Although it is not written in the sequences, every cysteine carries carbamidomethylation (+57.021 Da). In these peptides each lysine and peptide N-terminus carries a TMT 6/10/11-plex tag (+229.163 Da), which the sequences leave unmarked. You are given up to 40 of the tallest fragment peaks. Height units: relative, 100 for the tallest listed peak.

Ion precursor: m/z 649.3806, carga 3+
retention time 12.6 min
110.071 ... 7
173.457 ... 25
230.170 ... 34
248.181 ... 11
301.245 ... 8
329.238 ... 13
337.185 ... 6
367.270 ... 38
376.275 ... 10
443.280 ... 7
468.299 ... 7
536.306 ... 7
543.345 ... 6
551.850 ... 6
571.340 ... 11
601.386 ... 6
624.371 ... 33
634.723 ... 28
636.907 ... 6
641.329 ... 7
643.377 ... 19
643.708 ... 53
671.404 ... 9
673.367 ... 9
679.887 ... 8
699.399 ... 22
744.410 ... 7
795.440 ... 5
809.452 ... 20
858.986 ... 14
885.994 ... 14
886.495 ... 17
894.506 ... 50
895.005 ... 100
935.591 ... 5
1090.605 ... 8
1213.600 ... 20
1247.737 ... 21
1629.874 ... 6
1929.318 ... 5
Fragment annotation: 376.275 y1, 367.270 y2++, 935.591 y4, 468.299 y4++, 1247.737 y7, 624.371 y7++, 809.452 y10++, 329.238 b1, 443.280 b2, 571.340 b3, 699.399 b4, 1213.600 b9, 679.887 y8-NH3++, 301.245 a1, 543.345 a3, 671.404 a4, 643.377 prec-H2O+++, 643.708 prec-NH3+++, 230.170 intact tag
Interpretation: VNQQPNTSDKK 0.99
Formula: C75[13C]12H147N20[15N]3O26 | Calculated mass: 1945.1201 Da | Share of listed intensity explained: 50% | Backbone bonds with an ion: 7 of 10 | Protein: Ubiquitin carboxyl-terminal hydrolase 14 (USP14, P54578) | Order not shown by the fragments: P5-T7, S8-D9

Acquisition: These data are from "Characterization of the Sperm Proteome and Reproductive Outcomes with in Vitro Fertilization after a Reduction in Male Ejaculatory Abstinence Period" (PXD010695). Sample origin: Homo sapiens. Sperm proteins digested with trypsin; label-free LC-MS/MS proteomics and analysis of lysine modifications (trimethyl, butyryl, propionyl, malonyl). Conditions of this sample: material: sperm from semen; clinical group: normal. Proteins were cut into peptides with trypsin. How were the spectra acquired? On Orbitrap Fusion, using HCD.